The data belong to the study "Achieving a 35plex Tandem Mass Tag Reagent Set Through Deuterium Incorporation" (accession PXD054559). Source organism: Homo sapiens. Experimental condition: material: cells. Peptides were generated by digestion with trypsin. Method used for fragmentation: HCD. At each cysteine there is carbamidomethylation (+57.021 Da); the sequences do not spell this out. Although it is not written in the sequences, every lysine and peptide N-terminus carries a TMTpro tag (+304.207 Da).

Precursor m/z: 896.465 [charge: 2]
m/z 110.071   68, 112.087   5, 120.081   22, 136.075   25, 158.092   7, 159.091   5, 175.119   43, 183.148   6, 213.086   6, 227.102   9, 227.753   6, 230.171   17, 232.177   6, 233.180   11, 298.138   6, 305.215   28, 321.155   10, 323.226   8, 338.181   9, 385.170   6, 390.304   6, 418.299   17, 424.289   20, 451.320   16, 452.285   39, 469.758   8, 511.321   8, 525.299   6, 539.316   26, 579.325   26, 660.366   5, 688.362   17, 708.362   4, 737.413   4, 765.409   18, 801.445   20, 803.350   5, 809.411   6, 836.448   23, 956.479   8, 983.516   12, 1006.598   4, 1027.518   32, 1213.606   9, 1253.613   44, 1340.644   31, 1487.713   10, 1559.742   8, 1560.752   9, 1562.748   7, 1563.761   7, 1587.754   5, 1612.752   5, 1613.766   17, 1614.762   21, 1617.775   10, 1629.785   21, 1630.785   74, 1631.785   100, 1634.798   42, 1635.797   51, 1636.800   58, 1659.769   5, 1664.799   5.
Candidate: FSPEAFTEQLYR
Confidence: 0.99
Modifications: only the fixed ones; Molecular formula: C77[13C]7H123N17[15N]2O24; Calculated mass: 1790.9164 Da; Intensity explained: 40%; Bonds covered: 9 of 11; Taxon: Homo sapiens; Measured neutral mass: 1790.915 Da; Order not fixed by the main ion series: P3-E4, Q9-L10
Fragment annotation: {"y10": 1253.613, "y1": 175.119, "b1": 452.285, "y8": 1027.518, "y11": 1340.644, "cleaved tag": 305.215, "b2": 539.316, "y4": 579.325, "Y immonium": 136.075, "b5": 836.448, "F immonium": 120.081, "a1": 424.289, "b4": 765.409, "b6": 983.516, "y2-NH3": 321.155, "b8": 1213.606, "y2": 338.181, "y7": 956.479, "a2": 511.321, "y1-NH3": 158.092, "y6": 809.411, "internal SPEA": 385.170, "internal PEA": 298.138, "R-NH3 immonium": 112.087, "y5": 708.362, "a4": 737.413}